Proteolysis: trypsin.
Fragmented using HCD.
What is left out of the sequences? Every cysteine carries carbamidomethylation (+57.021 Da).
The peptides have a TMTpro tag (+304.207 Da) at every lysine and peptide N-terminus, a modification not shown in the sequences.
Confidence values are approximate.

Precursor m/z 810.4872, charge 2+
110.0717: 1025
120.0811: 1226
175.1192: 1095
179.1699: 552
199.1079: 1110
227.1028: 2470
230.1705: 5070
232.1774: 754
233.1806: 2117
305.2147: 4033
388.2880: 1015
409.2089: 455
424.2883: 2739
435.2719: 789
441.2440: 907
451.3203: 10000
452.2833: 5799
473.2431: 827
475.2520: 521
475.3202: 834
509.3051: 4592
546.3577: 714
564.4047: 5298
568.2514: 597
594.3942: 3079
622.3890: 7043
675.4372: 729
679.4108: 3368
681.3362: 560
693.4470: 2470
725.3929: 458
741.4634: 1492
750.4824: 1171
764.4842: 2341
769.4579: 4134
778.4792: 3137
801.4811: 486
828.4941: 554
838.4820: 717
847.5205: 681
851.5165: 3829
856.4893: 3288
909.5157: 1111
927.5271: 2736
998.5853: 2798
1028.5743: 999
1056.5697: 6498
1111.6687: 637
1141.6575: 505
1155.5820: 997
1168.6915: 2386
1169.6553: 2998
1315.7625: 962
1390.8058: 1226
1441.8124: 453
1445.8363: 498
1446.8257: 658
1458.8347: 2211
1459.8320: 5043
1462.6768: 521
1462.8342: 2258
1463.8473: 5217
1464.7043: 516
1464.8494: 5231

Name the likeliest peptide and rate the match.
1. FGLFSAEIK 0.99

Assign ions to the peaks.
[(120.0811, "imm F"), (305.2147, "tag ion"), (424.2883, "a1"), (451.3203, "y1"), (452.2833, "b1"), (509.3051, "b2"), (564.4047, "y2"), (594.3942, "a3"), (622.3890, "b3"), (675.4372, "y3-H2O"), (693.4470, "y3"), (741.4634, "a4"), (764.4842, "y4"), (769.4579, "b4"), (801.4811, "prec-H2O++"), (828.4941, "a5"), (838.4820, "b5-H2O"), (851.5165, "y5"), (856.4893, "b5"), (909.5157, "b6-H2O"), (927.5271, "b6"), (998.5853, "y6"), (1028.5743, "a7"), (1056.5697, "b7"), (1111.6687, "y7"), (1141.6575, "a8"), (1168.6915, "y8"), (1169.6553, "b8")]

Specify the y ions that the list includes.
y1, y2, y3, y4, y5, y6, y7 and y8.

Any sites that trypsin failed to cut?
There are none.